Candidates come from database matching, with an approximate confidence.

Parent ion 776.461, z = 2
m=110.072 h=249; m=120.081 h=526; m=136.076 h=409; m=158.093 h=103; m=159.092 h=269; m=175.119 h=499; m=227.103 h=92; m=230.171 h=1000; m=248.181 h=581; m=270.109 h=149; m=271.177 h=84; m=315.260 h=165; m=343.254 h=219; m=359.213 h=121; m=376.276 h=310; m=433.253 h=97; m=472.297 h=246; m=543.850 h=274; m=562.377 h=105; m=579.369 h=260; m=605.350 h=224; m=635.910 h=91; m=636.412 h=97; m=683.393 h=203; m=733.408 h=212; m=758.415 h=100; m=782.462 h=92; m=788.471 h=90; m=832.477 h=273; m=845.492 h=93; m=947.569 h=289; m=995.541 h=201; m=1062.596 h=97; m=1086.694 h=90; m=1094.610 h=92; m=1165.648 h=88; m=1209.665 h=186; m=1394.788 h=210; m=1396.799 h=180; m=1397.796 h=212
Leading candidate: (tmt)-LFDQVYVAVLR
Confidence: secure
Competing matches: none
Elemental formula: C71[13C]4H119N16[15N]O18; Theoretical neutral mass: 1550.9024 Da; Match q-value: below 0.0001; Precursor neutral mass: 1550.907 Da
Marked peaks: imm(F) = 120.08, imm(Y) = 136.08, y1-NH3 = 158.09, y1 = 175.12, intact tag = 230.17, y2-NH3 = 271.18, a1 = 315.26, b1 = 343.25, b3 = 605.35, b4 = 733.41, b5 = 832.48, y8 = 947.57, b6 = 995.54, y9 = 1062.60, b7 = 1094.61, b8 = 1165.65, y10 = 1209.67

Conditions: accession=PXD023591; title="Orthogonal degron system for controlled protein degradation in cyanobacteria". The sample was prepared from Synechococcus elongatus PCC 7942 = FACHB-805. Sample details: strain: PCC 7942; method: TMT labelling, nanoLC-MS/MS Q Exactive HF-X, HCD DDA; mixed conditions: uninduced, 2 h induced, 4 h induced degron system (3 replicates each). The protease used was trypsin.